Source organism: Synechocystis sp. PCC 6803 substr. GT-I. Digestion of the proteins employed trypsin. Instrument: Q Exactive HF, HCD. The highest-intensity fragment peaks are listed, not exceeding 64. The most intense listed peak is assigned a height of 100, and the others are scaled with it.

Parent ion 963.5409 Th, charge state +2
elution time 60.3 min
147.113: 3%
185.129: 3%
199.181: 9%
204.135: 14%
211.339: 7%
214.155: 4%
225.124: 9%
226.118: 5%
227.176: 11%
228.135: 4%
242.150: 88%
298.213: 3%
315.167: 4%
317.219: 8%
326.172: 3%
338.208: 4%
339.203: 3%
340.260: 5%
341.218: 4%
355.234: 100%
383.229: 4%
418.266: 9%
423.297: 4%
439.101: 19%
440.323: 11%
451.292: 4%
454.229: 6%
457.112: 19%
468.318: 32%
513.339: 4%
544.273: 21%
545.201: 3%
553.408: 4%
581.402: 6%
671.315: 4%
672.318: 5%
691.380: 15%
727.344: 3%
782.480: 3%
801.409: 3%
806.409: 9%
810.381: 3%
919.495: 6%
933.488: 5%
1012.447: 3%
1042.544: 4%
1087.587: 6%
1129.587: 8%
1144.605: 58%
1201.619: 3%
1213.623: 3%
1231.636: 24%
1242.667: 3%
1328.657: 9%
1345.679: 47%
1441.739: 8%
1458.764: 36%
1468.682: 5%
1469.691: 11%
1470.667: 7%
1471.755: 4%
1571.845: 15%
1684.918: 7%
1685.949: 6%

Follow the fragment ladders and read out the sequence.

A neutral mass of 1925.067 Da follows from the precursor at m/z 963.5409 with charge 2+.

In the y series, reading runs from the C-terminus and begins at water plus a proton (19.018):
y1 147.113: +128.095 = K
y2 204.135: +57.022 = G
y3 317.219: +113.084 = L/I
y4 418.266: +101.047 = T
y6 691.380: +273.114 = a gap that may be C(+57.02) + L/I, or S + W (this step gives no order)
y7 806.409: +115.029 = D
y8 919.495: +113.086 = L/I
y10 1144.605: +225.110 = a gap that may be P + Q (this step gives no order)
y11 1231.636: +87.031 = S
y12 1345.679: +114.043 = N
y13 1458.764: +113.085 = L/I
y14 1571.845: +113.081 = L/I
y15 1684.918: +113.073 = L/I
The gap from the last y ion to the whole peptide (MH+) is 241.16, which corresponds to a gap that may be L/I + Q (this step gives no order)

b ions, from the N-terminus, starting at a proton (1.007):
b2 242.150: +241.143 = a gap that may be L/I + Q (this step gives no order)
b3 355.234: +113.084 = L/I
b4 468.318: +113.084 = L/I
b5 581.402: +113.084 = L/I
b7 782.480: +201.078 = a gap that may be N + S (this step gives no order)

That gives {241.143}LLLNS{225.110}LD{273.114}TLGK; these steps do not settle the rest. L is written for L/I.

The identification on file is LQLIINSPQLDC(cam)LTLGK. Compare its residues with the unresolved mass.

LQ weighs 241.143, for the gap of 241.143.
PQ weighs 225.111, for the gap of 225.110.
C(cam)L weighs 273.115, for the gap of 273.114.
Peptide mass: 1925.066 Da (calculated).

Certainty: very strong, 99%
Fragment assignments: 147.113 y1; 199.181 int LI-CO; 204.135 y2; 214.155 a2; 225.124 b2-NH3; 226.118 int PQ; 227.176 int LI; 228.135 int IN; 242.150 b2; 315.167 int INS; 317.219 y3; 338.208 b3-NH3; 339.203 int PQL; 340.260 int LII; 341.218 int IIN; 355.234 b3; 418.266 y4; 440.323 a4; 451.292 b4-NH3; 454.229 int PQLD; 468.318 b4; 513.339 y5-H2O; 553.408 a5; 581.402 b5; 691.380 y6; 727.344 int PQLDC(cam)L; 782.480 b7; 806.409 y7; 919.495 y8; 1144.605 y10; 1213.623 y11-H2O; 1231.636 y11; 1328.657 y12-NH3; 1345.679 y12; 1441.739 y13-NH3; 1458.764 y13; 1571.845 y14; 1684.918 y15